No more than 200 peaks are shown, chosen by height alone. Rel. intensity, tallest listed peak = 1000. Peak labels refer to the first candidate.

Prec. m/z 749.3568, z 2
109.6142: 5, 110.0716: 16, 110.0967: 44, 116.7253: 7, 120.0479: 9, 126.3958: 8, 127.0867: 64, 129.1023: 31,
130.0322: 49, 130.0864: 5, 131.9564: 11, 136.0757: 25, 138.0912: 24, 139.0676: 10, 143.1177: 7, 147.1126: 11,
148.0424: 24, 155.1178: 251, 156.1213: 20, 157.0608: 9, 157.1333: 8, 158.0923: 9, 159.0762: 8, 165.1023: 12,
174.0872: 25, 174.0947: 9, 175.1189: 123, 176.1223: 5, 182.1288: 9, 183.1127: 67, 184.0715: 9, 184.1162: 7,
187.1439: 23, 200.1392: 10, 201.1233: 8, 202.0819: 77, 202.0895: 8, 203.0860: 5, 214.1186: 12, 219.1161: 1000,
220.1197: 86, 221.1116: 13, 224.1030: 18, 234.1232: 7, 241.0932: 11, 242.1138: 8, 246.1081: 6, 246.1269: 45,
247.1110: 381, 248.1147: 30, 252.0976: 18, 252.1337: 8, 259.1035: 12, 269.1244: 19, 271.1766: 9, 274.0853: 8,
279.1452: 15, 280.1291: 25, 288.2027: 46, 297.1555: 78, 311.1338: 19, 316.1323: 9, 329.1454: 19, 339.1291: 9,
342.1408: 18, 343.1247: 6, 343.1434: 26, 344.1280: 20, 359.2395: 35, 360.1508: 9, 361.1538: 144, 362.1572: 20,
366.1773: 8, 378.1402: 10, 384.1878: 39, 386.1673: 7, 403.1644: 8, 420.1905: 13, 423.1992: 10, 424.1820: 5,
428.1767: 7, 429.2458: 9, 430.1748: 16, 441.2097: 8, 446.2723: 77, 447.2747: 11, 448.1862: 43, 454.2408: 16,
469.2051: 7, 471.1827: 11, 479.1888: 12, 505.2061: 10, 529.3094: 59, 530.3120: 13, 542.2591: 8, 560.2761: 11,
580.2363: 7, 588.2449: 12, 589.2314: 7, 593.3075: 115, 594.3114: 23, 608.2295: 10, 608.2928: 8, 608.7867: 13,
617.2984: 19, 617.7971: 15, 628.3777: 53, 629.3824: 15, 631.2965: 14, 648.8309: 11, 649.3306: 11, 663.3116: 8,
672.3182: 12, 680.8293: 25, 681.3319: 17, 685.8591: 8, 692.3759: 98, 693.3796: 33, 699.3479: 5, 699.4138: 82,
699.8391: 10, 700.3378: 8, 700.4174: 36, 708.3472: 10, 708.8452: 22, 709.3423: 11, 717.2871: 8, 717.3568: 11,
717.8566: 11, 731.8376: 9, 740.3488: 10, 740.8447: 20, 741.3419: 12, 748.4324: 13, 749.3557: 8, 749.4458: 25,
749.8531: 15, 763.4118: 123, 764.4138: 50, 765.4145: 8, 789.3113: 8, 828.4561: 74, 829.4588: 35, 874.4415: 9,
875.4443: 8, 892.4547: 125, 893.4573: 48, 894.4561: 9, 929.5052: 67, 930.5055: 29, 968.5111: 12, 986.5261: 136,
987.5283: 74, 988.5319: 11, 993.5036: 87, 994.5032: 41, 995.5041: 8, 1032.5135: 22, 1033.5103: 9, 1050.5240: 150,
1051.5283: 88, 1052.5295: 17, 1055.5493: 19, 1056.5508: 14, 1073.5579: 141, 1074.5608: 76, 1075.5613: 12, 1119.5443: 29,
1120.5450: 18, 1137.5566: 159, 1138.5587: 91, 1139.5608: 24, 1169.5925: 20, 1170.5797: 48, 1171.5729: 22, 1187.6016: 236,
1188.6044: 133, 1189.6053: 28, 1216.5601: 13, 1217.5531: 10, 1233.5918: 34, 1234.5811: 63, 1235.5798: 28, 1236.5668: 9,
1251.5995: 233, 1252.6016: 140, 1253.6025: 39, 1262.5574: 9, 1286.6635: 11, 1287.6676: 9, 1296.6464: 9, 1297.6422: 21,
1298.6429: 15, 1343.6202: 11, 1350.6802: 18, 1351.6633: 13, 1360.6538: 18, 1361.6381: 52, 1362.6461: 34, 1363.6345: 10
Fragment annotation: y1 at 175.1189, y2 at 288.2027, y3 at 359.2395, y4 at 446.2723, y5 at 593.3075, y6 at 692.3759, y7 at 763.4118, y8 at 892.4547, y9 at 993.5036, y10 at 1050.5240, y11 at 1137.5566, y12 at 1251.5995, b2 at 247.1110, b3 at 361.1538, b4 at 448.1862, b5 at 505.2061, y1-NH3 at 158.0923, y2-NH3 at 271.1766, y4-NH3 at 429.2458, y5-CH4SO at 529.3094, y6-CH4SO at 628.3777, y7-CH4SO at 699.4138, y8-CH4SO at 828.4561, y8-H2O at 874.4415, y9-CH4SO at 929.5052, y10-CH4SO at 986.5261, y10-H2O at 1032.5135, y11-CH4SO at 1073.5579, y11-H2O at 1119.5443, y11-H2O 2+ at 560.2761, y12-CH4SO at 1187.6016, y12-H2O at 1233.5918, y12-NH3 at 1234.5811, y12-H2O 2+ at 617.2984, y13-CH4SO at 1286.6635, b2-CH4SO at 183.1127, b3-CH4SO at 297.1555, b3-H2O at 343.1434, b3-NH3 at 344.1280, b4-CH4SO at 384.1878, b4-H2O at 430.1748, b5-CH4SO at 441.2097, b6-CH4SO at 542.2591, b6-H2O at 588.2449, b6-NH3 at 589.2314, b7-H2O at 717.2871, b8-NH3 at 789.3113, a1 at 120.0479, a2 at 219.1161, a4 at 420.1905, p-CH4SO 2+ at 717.3568, p-H2O 2+ at 740.3488, p-NH3 2+ at 740.8447, p 2+ at 749.3557, internal GT at 159.0762, internal NS-CO at 174.0872, internal NS-H2O at 184.0715, internal NS at 202.0819, internal VN at 214.1186, internal NSG-H2O at 241.0932, internal SGT at 246.1081, internal NSG at 259.1035, internal NSGT at 360.1508, y1 13C at 176.1223, b2-CH4SO 13C at 184.1162, internal NS 13C at 203.0860, a2 13C at 220.1197, b2 13C at 248.1147, b3 13C at 362.1572, y4 13C at 447.2747, y5-CH4SO 13C at 530.3120, y5 13C at 594.3114, y12-H2O 2+ 13C at 617.7971, y6-CH4SO 13C at 629.3824, y6 13C at 693.3796, y7-CH4SO 13C at 700.4174, p-CH4SO 2+ 13C at 717.8566, p-NH3 2+ 13C at 741.3419, p 2+ 13C at 749.8531, y7 13C at 764.4138, y7 13C2 at 765.4145, y8-CH4SO 13C at 829.4588, y8-H2O 13C at 875.4443, y8 13C at 893.4573, y8 13C2 at 894.4561, y9-CH4SO 13C at 930.5055, y10-CH4SO 13C at 987.5283, y10-CH4SO 13C2 at 988.5319, y9 13C at 994.5032, y9 13C2 at 995.5041, y10-H2O 13C at 1033.5103, y10 13C at 1051.5283, y10 13C2 at 1052.5295, y11-CH4SO 13C at 1074.5608, y11-CH4SO 13C2 at 1075.5613, y11-H2O 13C at 1120.5450, y11 13C at 1138.5587, y11 13C2 at 1139.5608, y12-CH4SO 13C at 1188.6044, y12-CH4SO 13C2 at 1189.6053, y12-NH3 13C at 1235.5798, y12 13C at 1252.6016, y12 13C2 at 1253.6025, y13-CH4SO 13C at 1287.6676
Assignment: M[Oxidation]VNSGTEAVM[Oxidation]SAIR
Conf.: firm
Precursor error: +1.8 ppm; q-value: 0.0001; Protein's organism: Acetivibrio thermocellus; Precursor neutral mass: 1496.699 Da; Residues whose order the peaks leave open: M1-V2

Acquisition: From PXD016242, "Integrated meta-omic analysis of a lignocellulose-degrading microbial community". Sample conditions: organism: SEM1b microbial consortium (Ruminiclostridium thermocellum, Coprothermobacter proteolyticus, Methanothermobacter thermautotrophicus and others); material: cells from culture; medium: spruce cellulose medium; time: 23 h. Proteins were cut into peptides with trypsin. The fragmentation method was HCD, and the measurements were made on Q Exactive.